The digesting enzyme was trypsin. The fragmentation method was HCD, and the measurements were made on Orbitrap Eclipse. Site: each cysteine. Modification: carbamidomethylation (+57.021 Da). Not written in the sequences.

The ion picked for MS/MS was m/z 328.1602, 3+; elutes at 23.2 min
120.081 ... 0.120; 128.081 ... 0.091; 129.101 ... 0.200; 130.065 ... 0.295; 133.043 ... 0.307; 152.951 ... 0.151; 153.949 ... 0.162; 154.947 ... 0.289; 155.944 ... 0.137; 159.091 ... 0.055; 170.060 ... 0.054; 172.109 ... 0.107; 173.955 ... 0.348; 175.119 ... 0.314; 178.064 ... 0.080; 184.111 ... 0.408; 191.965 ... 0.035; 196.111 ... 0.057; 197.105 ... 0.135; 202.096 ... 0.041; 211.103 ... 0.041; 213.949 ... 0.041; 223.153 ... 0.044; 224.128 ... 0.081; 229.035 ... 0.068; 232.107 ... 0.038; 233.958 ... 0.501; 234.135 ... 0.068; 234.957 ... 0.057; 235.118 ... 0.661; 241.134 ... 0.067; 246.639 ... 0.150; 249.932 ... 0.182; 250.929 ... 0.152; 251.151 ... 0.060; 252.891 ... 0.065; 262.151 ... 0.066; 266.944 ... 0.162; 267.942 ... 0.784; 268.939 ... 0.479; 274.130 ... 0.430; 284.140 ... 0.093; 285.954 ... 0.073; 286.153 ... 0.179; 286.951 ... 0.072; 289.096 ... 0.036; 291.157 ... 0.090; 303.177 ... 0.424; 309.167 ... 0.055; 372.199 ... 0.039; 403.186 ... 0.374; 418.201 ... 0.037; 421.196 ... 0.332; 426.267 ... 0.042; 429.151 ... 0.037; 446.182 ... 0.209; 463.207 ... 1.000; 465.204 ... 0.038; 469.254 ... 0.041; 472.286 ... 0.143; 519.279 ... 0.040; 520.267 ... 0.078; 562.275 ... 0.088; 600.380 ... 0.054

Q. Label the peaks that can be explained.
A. imm C(cam) at 133.043; imm W at 159.091; y1 at 175.119; b3-H2O(2+) at 202.096; b3(2+) at 211.103; y3(2+) at 232.107; b2 at 235.118; y2-NH3 at 286.153; y2 at 303.177; b3-H2O at 403.186; b3 at 421.196; y3-NH3 at 446.182; y3 at 463.207; b4 at 520.267; y4 at 562.275

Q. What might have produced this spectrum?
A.
- HPWVCQR: 99%

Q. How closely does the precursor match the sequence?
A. The deviation from the calculated m/z of 328.1607 is -1.6 ppm.